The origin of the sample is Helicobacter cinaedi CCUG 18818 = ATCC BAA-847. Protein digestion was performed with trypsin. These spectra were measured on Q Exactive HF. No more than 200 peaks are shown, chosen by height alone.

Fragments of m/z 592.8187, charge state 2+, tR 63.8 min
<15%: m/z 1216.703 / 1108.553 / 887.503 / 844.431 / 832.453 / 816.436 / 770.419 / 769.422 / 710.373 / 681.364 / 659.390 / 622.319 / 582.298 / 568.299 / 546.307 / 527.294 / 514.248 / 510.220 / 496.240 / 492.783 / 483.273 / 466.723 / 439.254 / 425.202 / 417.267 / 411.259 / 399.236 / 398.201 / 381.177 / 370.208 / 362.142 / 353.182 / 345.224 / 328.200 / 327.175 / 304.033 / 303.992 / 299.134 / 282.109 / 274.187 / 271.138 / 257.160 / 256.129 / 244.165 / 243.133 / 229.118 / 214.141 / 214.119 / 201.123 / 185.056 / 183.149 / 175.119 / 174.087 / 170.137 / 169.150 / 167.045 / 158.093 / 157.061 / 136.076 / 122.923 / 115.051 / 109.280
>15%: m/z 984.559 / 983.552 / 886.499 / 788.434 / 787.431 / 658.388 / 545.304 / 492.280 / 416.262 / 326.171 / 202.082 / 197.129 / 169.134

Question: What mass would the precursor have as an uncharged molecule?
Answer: 1183.623 Da, the result of (m/z minus 1.00728) times 2.

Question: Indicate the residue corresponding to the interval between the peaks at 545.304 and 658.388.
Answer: A gap of 113.084 fits leucine or isoleucine (L/I), residue mass 113.084.

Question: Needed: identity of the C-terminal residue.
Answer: R, that is, arginine.

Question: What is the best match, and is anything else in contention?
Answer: SNPVEIEAAVR
Assignment confidence: 99%
Lower-ranked matches: -

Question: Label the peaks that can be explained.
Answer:
175.119,y1 +R
274.187,y2 +V
345.224,y3 +A
416.262,y4 +A
545.304,y5 +E
658.388,y6 +I
787.431,y7 +E
886.499,y8 +V
983.552,y9 +P
492.280,y9^2
202.082,b2 +SN
299.134,b3 +P
398.201,b4 +V
158.093,y1-NH3
257.160,y2-NH3
328.200,y3-NH3
399.236,y4-NH3
527.294,y5-H2O
769.422,y7-H2O
483.273,y9-H2O^2
185.056,b2-NH3
282.109,b3-NH3
381.177,b4-NH3
510.220,b5-NH3
622.319,b6-H2O
174.087,a2
271.138,a3
370.208,a4
169.134,internal PV-CO
197.129,internal PV
201.123,internal VE-CO
229.118,internal VE
243.133,internal EI
326.171,internal PVE
439.254,internal PVEI
568.299,internal PVEIE
170.137,internal PV-CO iso1
327.175,internal PVE iso1
417.267,y4 iso1
492.783,y9^2 iso1
546.307,y5 iso1
659.390,y6 iso1
770.419,y7-H2O iso1
788.434,y7 iso1
887.503,y8 iso1
984.559,y9 iso1
Apparently also in the isolation window: ERPQAVYTPISQYPK, 3+, precursor 592.98. Ions: y2 244.165, b5 582.298, b6 681.364, y7 832.453, b7 844.431